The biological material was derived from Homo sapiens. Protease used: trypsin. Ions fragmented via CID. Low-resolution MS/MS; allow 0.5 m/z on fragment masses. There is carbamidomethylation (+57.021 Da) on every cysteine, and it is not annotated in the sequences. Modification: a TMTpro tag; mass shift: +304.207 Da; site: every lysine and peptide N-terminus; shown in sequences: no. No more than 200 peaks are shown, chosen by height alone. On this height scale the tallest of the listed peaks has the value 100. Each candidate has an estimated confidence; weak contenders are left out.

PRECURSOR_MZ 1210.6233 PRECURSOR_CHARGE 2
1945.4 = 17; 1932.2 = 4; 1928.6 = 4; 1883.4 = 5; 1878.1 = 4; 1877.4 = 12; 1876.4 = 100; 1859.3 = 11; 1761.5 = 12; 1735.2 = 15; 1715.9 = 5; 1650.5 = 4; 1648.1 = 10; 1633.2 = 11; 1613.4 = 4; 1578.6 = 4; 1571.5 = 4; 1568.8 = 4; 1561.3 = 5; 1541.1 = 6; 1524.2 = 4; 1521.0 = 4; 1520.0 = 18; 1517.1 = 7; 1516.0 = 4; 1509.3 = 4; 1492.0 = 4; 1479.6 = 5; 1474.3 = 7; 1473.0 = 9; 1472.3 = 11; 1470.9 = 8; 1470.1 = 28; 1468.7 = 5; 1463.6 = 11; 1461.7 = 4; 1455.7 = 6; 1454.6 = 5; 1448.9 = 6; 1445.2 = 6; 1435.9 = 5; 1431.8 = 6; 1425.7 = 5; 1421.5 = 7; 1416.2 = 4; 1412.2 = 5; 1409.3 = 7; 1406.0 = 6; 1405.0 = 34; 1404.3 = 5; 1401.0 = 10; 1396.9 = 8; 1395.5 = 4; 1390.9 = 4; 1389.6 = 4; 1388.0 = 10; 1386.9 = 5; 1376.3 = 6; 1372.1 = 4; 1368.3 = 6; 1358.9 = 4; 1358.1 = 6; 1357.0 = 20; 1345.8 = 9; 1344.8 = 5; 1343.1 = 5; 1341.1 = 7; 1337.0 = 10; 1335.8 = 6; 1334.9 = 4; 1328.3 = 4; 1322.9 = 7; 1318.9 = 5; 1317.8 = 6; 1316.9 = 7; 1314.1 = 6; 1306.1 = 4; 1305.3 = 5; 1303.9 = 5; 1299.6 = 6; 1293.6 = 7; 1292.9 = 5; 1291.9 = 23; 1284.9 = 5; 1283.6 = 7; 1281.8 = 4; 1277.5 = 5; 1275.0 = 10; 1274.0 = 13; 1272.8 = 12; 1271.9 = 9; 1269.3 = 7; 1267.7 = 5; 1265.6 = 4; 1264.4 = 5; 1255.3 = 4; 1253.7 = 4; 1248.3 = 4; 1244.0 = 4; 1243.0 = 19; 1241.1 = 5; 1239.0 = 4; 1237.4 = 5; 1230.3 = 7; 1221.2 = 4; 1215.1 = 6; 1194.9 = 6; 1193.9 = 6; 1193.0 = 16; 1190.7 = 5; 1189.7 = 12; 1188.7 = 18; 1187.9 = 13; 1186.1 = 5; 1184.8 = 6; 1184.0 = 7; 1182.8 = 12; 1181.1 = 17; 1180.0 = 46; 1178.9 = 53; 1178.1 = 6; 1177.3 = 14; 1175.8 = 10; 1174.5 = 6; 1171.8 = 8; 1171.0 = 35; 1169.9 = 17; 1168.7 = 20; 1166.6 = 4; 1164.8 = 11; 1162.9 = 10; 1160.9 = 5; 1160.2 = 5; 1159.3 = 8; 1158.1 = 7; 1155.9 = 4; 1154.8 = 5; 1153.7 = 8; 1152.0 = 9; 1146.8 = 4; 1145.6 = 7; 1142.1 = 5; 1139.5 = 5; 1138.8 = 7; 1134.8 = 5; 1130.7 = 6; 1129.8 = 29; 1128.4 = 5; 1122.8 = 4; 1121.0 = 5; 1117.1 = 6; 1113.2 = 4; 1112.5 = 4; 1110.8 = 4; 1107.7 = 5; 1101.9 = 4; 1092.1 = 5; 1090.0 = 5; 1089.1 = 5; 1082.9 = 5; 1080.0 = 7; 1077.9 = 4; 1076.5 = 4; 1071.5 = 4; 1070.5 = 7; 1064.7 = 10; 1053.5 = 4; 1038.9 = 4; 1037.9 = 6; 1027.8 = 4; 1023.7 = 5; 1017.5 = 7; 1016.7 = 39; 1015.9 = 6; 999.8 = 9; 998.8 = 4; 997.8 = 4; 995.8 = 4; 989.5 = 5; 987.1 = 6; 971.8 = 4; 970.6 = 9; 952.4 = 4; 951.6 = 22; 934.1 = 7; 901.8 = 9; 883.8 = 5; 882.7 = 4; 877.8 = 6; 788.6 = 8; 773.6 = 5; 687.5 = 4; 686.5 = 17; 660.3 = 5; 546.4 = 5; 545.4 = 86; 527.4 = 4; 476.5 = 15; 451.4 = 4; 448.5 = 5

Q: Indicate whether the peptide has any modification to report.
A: No modifications to list.

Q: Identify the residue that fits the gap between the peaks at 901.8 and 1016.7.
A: Delta = 114.9; match: aspartate (D) (residue mass 115.0).

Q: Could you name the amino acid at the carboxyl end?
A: Arginine [R].

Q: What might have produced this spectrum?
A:
1. GNPLSQDILNLYQDPDGTR (99%)

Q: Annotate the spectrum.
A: 1876.4 -> b14+, 545.4 -> y5+, 1178.9 -> y10+, 1180.0 -> y10+ isotope, 1016.7 -> b7+, 1405.0 -> y12+, 1129.8 -> b8+, 1470.1 -> b11+, 1291.9 -> y11+, 951.6 -> y8+, 1357.0 -> b10+, 1243.0 -> b9+, 1520.0 -> y13+, 686.5 -> b4+, 1945.4 -> y17+ or a15+, 476.5 -> b2+, 1735.2 -> y15+, 1877.4 -> b14+ isotope, 1859.3 -> b14-NH3+, 1633.2 -> b12+, 1064.7 -> y9+, 1648.1 -> y14+, 1388.0 -> y12-NH3+, 999.8 -> b7-NH3+, 901.8 -> b6+, 1470.9 -> b11+ isotope, 788.6 -> y7+, 1130.7 -> b8+ isotope, 1406.0 -> y12+ isotope, 1358.1 -> b10+ isotope, 1386.9 -> y12-H2O+, 883.8 -> b6-H2O+, 773.6 -> b5+, 1292.9 -> y11+ isotope, 546.4 -> y5+ isotope, 1244.0 -> b9+ isotope, 1521.0 -> y13+ isotope, 998.8 -> b7-H2O+, 1101.9 -> a8+, 687.5 -> b4+ isotope